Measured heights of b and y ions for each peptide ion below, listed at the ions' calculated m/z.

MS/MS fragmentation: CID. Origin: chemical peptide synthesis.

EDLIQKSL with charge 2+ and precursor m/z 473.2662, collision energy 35
219.134 | 149 y2
245.077 | 122 b2
294.689 | 41 y5 2+
347.229 | 338 y3
351.231 | 378 y6 2+
358.161 | 108 b3
364.203 | 27 b6 2+
407.719 | 1000 b7 2+
408.745 | 365 y7 2+
588.372 | 189 y5
599.304 | 54 b5
701.456 | 95 y6
727.398 | 54 b6
814.430 | 162 b7
816.483 | 108 y7

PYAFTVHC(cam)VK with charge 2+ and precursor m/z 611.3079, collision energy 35
246.181 | 250 y2
261.123 | 400 b2
332.160 | 440 b3
372.197 | 20 y6 2+
406.212 | 290 y3
408.706 | 40 b7 2+
445.731 | 40 y7 2+
479.229 | 200 b4
481.250 | 400 y8 2+
488.721 | 170 b8 2+
538.255 | 40 b9 2+
543.271 | 640 y4
562.781 | 310 y9 2+
580.277 | 290 b5
642.339 | 320 y5
679.345 | 110 b6
743.387 | 630 y6
816.404 | 260 b7
890.455 | 630 y7
961.492 | 1000 y8
976.435 | 80 b8
1075.503 | 220 b9
1124.556 | 110 y9

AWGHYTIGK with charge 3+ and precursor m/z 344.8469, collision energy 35
147.113 | 30 y1
204.134 | 15 y2
258.124 | 242 b2
291.168 | 15 y5 2+
317.218 | 30 y3
358.661 | 15 b6 2+
359.698 | 30 y6 2+
388.208 | 1000 y7 2+
418.266 | 30 y4
443.714 | 30 b8 2+
452.204 | 45 b4
481.248 | 576 y8 2+
581.329 | 45 y5

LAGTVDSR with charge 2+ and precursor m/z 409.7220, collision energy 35
175.119 | 45 y1
185.128 | 303 b2
242.150 | 34 b3
262.151 | 180 y2
317.661 | 22 y6 2+
343.198 | 112 b4
353.180 | 45 y7 2+
377.178 | 157 y3
442.266 | 45 b5
476.246 | 225 y4
557.293 | 124 b6
577.294 | 56 y5
634.315 | 1000 y6
644.325 | 11 b7
705.353 | 112 y7

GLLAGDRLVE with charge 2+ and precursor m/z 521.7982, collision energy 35
148.060 | 60 y1
171.113 | 50 b2
247.129 | 190 y2
284.197 | 270 b3
342.195 | 30 b7 2+
355.234 | 280 b4
360.213 | 30 y3
398.737 | 90 b8 2+
412.255 | 80 b5
436.745 | 510 y8 2+
448.272 | 1000 b9 2+
493.287 | 20 y9 2+
516.314 | 20 y4
631.341 | 100 y5
683.383 | 70 b7
688.362 | 690 y6
759.400 | 460 y7
796.468 | 450 b8
872.484 | 100 y8
895.536 | 910 b9

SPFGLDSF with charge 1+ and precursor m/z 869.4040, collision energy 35
332.160 | 110 b3
368.145 | 20 y3
389.182 | 110 b4
481.229 | 10 y4
502.266 | 490 b5
538.251 | 80 y5
617.293 | 1000 b6
685.319 | 220 y6
704.325 | 470 b7
782.372 | 100 y7

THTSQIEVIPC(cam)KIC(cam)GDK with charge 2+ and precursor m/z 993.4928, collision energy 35
340.162 | 34 b3
427.194 | 23 b4
479.192 | 45 y4
505.269 | 11 b9 2+
545.773 | 11 y9 2+
553.796 | 23 b10 2+
555.252 | 23 b5
592.276 | 34 y5
659.828 | 11 y11 2+
668.336 | 91 b6
697.858 | 23 b12 2+
716.370 | 34 y12 2+
720.371 | 23 y6
797.379 | 102 b7
823.916 | 45 y14 2+
862.927 | 45 b15 2+
874.440 | 136 y15 2+
880.402 | 57 y7
896.447 | 352 b8
920.440 | 193 b16 2+
942.969 | 23 y16 2+
977.454 | 1000 y8
1009.531 | 307 b9
1090.538 | 182 y9
1189.607 | 102 y10
1318.649 | 159 y11
1394.710 | 23 b12
1431.733 | 80 y12
1507.794 | 23 b13
1559.792 | 34 y13
1646.824 | 45 y14
1747.872 | 23 y15

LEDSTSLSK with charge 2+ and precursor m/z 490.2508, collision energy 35
234.145 | 20 y2
243.134 | 290 b2
358.161 | 60 b3
434.261 | 30 y4
445.193 | 20 b4
535.309 | 40 y5
622.341 | 100 y6
737.368 | 1000 y7
746.357 | 10 b7
866.410 | 100 y8

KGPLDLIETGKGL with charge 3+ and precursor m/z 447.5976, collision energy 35
189.123 | 40 y2
238.147 | 70 y5 2+
302.669 | 160 y6 2+
312.689 | 80 b6 2+
317.218 | 10 y3
359.211 | 80 y7 2+
369.231 | 530 b7 2+
374.240 | 270 y4
396.261 | 20 b4
415.753 | 20 y8 2+
433.753 | 330 b8 2+
475.287 | 380 y5
484.277 | 250 b9 2+
511.287 | 130 b5
512.787 | 30 b10 2+
576.835 | 50 b11 2+
604.330 | 530 y6
605.346 | 280 b12 2+
606.845 | 60 y12 2+
624.372 | 1000 b6
737.456 | 310 b7
866.498 | 50 b8

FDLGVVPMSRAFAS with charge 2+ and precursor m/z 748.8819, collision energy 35
376.187 | 10 b3
385.187 | 30 y7 2+
433.208 | 20 b4
532.277 | 210 b5
551.294 | 20 y5
561.292 | 20 y11 2+
587.308 | 50 b11 2+
617.834 | 70 y12 2+
631.345 | 450 b6
638.326 | 50 y6
660.842 | 130 b12 2+
675.348 | 20 y13 2+
696.361 | 350 b13 2+
728.398 | 10 b7
769.366 | 10 y7
859.438 | 20 b8
866.419 | 1000 y8
946.470 | 20 b9
965.487 | 450 y9
1064.556 | 30 y10
1102.571 | 20 b10
1121.577 | 50 y11
1173.609 | 40 b11
1320.677 | 20 b12

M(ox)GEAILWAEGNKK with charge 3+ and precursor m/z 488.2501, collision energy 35
323.680 | 231 y6 2+
416.719 | 231 y7 2+
446.272 | 231 y4
473.261 | 615 y8 2+
518.228 | 77 b5
529.803 | 231 y9 2+
565.322 | 923 y10 2+
575.315 | 154 y5
629.843 | 539 y11 2+
631.312 | 231 b6
646.352 | 308 y6
658.354 | 1000 y12 2+
832.431 | 77 y7